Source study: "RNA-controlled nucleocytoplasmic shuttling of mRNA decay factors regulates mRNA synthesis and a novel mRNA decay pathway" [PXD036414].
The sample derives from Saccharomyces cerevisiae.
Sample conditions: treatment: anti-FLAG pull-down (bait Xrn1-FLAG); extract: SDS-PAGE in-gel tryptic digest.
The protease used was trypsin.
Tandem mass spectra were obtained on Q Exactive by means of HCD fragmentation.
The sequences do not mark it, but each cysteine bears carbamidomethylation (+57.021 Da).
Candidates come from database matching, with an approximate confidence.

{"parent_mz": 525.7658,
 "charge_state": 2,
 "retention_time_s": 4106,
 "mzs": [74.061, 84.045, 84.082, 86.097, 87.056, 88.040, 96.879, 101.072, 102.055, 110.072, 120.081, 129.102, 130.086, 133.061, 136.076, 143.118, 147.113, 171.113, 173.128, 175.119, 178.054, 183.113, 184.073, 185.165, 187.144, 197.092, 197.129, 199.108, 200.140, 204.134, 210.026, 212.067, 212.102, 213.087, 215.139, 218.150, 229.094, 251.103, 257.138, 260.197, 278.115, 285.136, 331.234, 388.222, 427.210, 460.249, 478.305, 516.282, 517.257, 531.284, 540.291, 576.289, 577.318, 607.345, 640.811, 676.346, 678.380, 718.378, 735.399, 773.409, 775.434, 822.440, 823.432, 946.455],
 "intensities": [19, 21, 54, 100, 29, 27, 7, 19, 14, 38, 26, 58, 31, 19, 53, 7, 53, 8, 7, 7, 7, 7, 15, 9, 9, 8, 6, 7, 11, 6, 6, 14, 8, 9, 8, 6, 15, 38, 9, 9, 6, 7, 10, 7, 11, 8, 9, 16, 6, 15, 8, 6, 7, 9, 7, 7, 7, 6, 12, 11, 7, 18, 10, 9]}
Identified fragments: L/I immonium 86.097, y1-18 129.102, K-17 immonium 84.082, y1 147.113, y1-17 130.086, a1 87.056, F immonium 120.081, E-18 immonium 84.045, Q immonium 101.072, y7 822.440, b2 229.094, E immonium 102.055, b2-17 212.067, y6 735.399, y3 331.234, y2 260.197, y5 607.345, y4 478.305, y6-17 718.378, parent-17^2 517.257
Peptide: NNSQEFALK
Conf.: 0.99
Competing matches: none close
Molecular formula: C45H71N13O16
Theoretical neutral mass: 1049.5142 Da
Precursor error: +2.7 ppm
Intensity explained: 50%
Precursor neutral mass: 1049.517 Da
Order not fixed by the main ion series: none